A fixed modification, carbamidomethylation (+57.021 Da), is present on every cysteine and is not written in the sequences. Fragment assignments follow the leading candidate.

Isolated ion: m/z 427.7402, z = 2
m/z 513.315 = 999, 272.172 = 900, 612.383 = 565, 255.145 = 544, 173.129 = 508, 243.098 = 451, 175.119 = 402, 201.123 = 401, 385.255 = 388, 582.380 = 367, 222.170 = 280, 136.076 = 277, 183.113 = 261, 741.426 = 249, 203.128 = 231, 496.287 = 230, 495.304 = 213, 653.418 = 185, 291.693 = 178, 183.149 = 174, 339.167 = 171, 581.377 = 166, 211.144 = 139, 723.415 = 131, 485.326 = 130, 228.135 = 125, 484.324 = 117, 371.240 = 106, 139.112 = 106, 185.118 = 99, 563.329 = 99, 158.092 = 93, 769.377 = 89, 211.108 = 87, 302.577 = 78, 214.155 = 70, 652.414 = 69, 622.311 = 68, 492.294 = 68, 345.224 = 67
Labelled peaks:
175.119	y1
272.172	y2
385.255	y3
513.315	y4
612.383	y5
741.426	y6
243.098	b2
158.092	y1-NH3
255.145	y2-NH3
495.304	y4-H2O
496.287	y4-NH3
723.415	y6-H2O
183.149	int IP-CO
211.144	int IP
228.135	int VQ
Proposed peptide: (+42.01)-AEVQIPR [0.99]
Formula: C37H63N11O12 | Monoisotopic mass: 853.4658 Da | Matched intensity: 57% | Backbone bonds with an ion: 6 of 6 | Measured neutral mass: 853.466 Da | Stretches of unproven order: none

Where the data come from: The sample was sourced from Cajanus cajan. Conditions of this sample: material: leaf. The protease here was trypsin. Note that the instrument was Q Exactive HF.